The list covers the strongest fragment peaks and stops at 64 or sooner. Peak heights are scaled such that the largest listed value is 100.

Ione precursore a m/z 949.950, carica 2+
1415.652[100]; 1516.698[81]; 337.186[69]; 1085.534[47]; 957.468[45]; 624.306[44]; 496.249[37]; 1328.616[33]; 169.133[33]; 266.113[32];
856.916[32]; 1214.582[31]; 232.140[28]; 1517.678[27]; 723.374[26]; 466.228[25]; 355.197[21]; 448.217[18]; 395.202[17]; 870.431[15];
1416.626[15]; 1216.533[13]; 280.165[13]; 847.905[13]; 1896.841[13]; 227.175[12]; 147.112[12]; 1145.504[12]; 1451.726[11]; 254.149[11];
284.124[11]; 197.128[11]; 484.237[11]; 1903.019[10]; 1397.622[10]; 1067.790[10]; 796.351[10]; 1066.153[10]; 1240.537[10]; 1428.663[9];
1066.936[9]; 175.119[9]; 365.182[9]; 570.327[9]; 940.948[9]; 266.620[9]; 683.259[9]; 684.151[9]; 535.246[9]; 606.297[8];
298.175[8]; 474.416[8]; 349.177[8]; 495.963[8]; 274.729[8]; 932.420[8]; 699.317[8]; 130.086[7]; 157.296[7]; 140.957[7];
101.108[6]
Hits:
1) EGPVTSNEQSFVQTYGR [99%]
Elemental formula: C81H123N23O30
Calculated mass: 1897.8806 Da
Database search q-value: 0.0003
Measured neutral mass: 1897.885 Da
Residues whose order the peaks leave open: E1-G2
Ion assignments: {"y1+": 175.119, "y2+": 232.140, "y3+": 395.202, "y4+": 496.249, "y5+": 624.306, "y6+": 723.374, "y7+": 870.431, "y8+": 957.468, "y9+": 1085.534, "y10+": 1214.582, "y11+": 1328.616, "y12+": 1415.652, "y13+": 1516.698, "y15++": 856.916, "b3+": 284.124, "b5+": 484.237, "y5-H2O+": 606.297, "y12-H2O+": 1397.622, "y12-H2O++": 699.317, "y15-H2O++": 847.905, "b3-H2O+": 266.113, "b4-H2O+": 365.182, "b5-H2O+": 466.228, "b8-H2O+": 796.351, "parent-H2O++": 940.948, "int PV-CO": 169.133, "int PV": 197.128, "int GPV": 254.149, "int PVT-H2O": 280.165, "int PVT": 298.175, "int GPVT": 355.197}

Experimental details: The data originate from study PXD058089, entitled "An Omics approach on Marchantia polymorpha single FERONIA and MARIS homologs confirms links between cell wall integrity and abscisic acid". Organism of origin: Marchantia polymorpha. Conditions of this sample: run type: fraction series; material: thallus with rhizoids; pooled conditions: Tak-1, Tak-2, Mpfer-1, Mpmri-1; extract: strong cation exchange fractionation; fraction: SCX fraction 5. Protease: trypsin. Instrument used: Q Exactive Plus. Fragmentation used: HCD.